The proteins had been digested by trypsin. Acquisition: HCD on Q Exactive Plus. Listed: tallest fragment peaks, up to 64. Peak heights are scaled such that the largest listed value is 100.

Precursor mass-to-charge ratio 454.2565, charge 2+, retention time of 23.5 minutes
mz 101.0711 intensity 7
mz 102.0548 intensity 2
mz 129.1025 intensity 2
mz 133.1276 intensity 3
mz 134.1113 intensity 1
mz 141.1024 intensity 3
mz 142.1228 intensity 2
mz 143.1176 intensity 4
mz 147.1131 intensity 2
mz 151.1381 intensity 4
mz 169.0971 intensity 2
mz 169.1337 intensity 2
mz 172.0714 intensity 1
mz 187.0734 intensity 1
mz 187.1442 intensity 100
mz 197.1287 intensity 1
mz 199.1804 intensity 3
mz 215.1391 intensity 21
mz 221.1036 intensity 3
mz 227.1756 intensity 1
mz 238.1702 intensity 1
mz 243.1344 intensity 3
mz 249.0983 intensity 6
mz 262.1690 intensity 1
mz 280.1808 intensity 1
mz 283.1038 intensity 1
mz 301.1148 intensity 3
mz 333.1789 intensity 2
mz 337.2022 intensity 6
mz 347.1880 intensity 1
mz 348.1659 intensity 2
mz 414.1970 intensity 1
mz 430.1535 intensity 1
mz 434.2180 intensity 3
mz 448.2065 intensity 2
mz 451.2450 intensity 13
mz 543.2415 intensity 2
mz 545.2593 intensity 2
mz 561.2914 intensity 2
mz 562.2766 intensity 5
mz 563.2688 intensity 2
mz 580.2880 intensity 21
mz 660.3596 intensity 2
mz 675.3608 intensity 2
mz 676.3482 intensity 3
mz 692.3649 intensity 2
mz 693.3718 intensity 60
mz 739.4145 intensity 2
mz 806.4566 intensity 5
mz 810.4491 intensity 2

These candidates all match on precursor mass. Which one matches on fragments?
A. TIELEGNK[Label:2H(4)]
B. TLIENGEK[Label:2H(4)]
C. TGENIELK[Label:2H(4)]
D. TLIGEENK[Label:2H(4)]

TLIENGEK[Label:2H(4)] (B).

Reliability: secure
Peak assignments: 102.0548 [imm(E)]; 133.1276 [y1-H2O]; 134.1113 [y1-NH3]; 151.1381 [y1]; 172.0714 [int. NG]; 187.0734 [int. GE]; 187.1442 [a2]; 197.1287 [b2-H2O]; 199.1804 [int. LI-CO]; 215.1391 [b2]; 227.1756 [int. LI]; 243.1344 [int. IE]; 262.1690 [y2-H2O]; 280.1808 [y2]; 283.1038 [int. ENG-H2O]; 301.1148 [int. ENG]; 337.2022 [y3]; 347.1880 [y6²⁺]; 414.1970 [int. IENG]; 434.2180 [y4-NH3]; 451.2450 [y4]; 562.2766 [y5-H2O]; 580.2880 [y5]; 675.3608 [y6-H2O]; 676.3482 [y6-NH3]; 693.3718 [y6]; 806.4566 [y7]